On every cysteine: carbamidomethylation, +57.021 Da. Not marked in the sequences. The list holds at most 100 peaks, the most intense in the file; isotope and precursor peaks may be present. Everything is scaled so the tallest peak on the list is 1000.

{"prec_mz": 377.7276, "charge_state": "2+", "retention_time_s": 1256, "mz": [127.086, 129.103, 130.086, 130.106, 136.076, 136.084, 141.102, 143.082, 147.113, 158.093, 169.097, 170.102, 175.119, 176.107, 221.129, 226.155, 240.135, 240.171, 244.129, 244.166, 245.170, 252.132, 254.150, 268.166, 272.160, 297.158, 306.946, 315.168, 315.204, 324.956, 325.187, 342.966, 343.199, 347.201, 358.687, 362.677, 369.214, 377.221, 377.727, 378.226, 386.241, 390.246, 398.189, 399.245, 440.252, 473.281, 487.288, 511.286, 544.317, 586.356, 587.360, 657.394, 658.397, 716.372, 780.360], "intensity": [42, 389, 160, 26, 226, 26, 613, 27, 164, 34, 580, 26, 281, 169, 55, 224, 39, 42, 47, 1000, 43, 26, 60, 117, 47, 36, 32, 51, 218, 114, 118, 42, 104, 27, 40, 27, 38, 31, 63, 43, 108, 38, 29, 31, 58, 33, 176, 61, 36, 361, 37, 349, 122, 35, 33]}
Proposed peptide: PAVTAAPK
Est. probability: 0.99
Mods: none | Molecular formula: C34H59N9O10 | Calculated mass: 753.4385 Da | Mass error: +2.9 ppm | Share of listed intensity explained: 77% | Bonds covered: 7 of 7 | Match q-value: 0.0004 | Species: Homo sapiens | Observed mass: 753.441 Da
Fragment annotation:
y_2	244.17
a_2	141.10
b_2	169.10
y_1-H2O	129.10
y_6	586.36
y_7	657.39
y_2-H2O	226.16
y_3	315.20
y_5	487.29
y_1	147.11
y_1-NH3	130.09
y_7 M+1	658.40
b_3	268.17
y_4	386.24
int. AVTA	343.20
parent(2+)	377.73
b_6	511.29
int. AVT-H2O	254.15
b_5	440.25
int. AVT	272.16
int. TAA	244.13
parent(2+) M+1	378.23
y_2 M+1	245.17
a_3	240.17
int. AAP	240.14
b_4	369.21
y_6 M+1	587.36
int. AA	143.08
y_1-H2O M+1	130.11
b_2 M+1	170.10

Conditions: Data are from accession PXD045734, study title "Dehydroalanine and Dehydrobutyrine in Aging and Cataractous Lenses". The analysed material came from Homo sapiens. Sample conditions: material: lens fiber cells; extract: urea-soluble fraction; lens region: inner nucleus. Protein digestion was performed with trypsin. Data were collected with HCD fragmentation on Q Exactive.